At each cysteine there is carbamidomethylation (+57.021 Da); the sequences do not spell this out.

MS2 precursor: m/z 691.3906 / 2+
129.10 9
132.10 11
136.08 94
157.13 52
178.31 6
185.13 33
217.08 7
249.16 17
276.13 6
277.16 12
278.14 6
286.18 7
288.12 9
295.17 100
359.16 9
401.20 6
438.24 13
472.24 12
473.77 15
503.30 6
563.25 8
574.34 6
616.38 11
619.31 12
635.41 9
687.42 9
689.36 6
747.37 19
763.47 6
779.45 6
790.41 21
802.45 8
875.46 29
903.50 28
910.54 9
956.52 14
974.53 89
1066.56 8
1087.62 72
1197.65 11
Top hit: AITDAFQKVIYL - confident
Chemical formula: C66H104N14O18
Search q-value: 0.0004
Protein: Collagen alpha-1(XV) chain (COL15A1, P39059)
Location: 109-120
Protein's organism: Homo sapiens
Order not fixed by the main ion series: A1-I2
Assigned peaks: 132.10 -> y1; 136.08 -> immonium Y; 157.13 -> a2; 185.13 -> b2; 217.08 -> int TD; 276.13 -> int FQ; 277.16 -> y2-H2O; 286.18 -> b3; 288.12 -> int TDA; 295.17 -> y2; 401.20 -> b4; 438.24 -> b8^2+; 472.24 -> b5; 503.30 -> int FQKV; 619.31 -> b6; 635.41 -> y5; 747.37 -> b7; 763.47 -> y6; 875.46 -> b8; 910.54 -> y7; 956.52 -> b9-H2O; 974.53 -> b9; 1087.62 -> b10; 1197.65 -> y10

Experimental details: Sample species: Homo sapiens. Experimental condition: method: Orbitrap Fusion Lumos, chymotrypsin digest, EThcD. Proteolysis: chymotrypsin. Precursor fragmentation: HCD.